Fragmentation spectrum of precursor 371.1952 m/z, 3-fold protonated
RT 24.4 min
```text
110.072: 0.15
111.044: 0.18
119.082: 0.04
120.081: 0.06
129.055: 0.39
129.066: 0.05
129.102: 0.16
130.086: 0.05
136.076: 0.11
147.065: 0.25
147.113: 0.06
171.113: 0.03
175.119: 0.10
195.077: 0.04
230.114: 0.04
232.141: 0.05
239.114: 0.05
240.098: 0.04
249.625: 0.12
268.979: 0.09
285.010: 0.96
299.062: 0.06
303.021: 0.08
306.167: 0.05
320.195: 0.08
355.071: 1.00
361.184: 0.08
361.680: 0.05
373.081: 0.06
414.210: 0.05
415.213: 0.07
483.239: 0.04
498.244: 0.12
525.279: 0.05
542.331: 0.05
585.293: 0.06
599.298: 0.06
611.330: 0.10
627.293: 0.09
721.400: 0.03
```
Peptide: QQMLLHEGR, high
Modified residues: none
Formula: C46H78N16O14S
Theoretical neutral mass: 1110.5604 Da
Mass error: +3.0 ppm
Cleavages seen: 5 of 8
Neutral mass: 1110.564 Da
Peaks accounted for: imm(H) (110.072), y1 (175.119), y2 (232.141), b2-18 (239.114), b2-17 (240.098), y4^2 (249.625), y5^2 (306.167), y3 (361.184), b4-18 (483.239), y4 (498.244), y5 (611.330)

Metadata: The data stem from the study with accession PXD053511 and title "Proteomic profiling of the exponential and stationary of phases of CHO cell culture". Origin (species): Cricetulus griseus. Enzyme: trypsin. Tandem mass spectra were obtained on Orbitrap Eclipse by means of HCD fragmentation.